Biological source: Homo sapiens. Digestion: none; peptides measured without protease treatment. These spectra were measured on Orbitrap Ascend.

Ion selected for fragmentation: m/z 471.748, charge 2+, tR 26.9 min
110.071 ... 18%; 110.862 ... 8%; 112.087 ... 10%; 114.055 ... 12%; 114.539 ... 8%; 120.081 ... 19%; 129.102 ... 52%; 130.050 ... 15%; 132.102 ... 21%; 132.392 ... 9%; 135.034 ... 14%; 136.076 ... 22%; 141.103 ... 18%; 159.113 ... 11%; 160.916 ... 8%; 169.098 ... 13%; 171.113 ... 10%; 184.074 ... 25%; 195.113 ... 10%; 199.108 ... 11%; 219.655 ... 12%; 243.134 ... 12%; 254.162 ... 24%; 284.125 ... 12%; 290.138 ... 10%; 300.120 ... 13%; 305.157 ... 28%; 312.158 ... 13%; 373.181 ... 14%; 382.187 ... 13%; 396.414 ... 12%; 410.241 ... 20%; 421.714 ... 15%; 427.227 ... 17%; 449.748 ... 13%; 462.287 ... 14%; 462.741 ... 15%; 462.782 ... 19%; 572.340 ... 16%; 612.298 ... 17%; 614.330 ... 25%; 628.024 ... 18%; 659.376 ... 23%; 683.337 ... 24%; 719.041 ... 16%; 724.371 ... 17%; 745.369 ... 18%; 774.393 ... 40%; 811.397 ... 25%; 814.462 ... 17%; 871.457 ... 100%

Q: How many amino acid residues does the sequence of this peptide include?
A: A total of 9 residues.

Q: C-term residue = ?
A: Leucine or isoleucine, L/I.

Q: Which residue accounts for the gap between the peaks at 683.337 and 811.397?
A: Subtraction gives 128.060, which matches the residue mass of glutamine (Q) (128.059).

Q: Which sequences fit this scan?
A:
1) APDSPSKQL | 0.99

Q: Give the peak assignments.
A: {"y1": 132.102, "a2": 141.103, "b2": 169.098, "y2-NH3": 243.134, "b3": 284.125, "int(PDS)": 300.120, "y8-H2O(2+)": 427.227, "precursor-H2O(2+)": 462.741, "y5": 572.340, "int(PDSPSK)": 612.298, "y6": 659.376, "b7": 683.337, "y7": 774.393, "b8": 811.397, "y8": 871.457}

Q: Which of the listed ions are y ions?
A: y1, y5, y6, y7 and y8.

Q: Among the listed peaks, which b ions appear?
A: b2, b3, b7 and b8.

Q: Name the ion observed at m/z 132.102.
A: The peak at m/z 132.102 belongs to y1, i.e. the last residue (L), charge 1+.

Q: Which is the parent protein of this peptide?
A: BRCA1-associated protein (BRAP, Q7Z569), residues 114 to 122.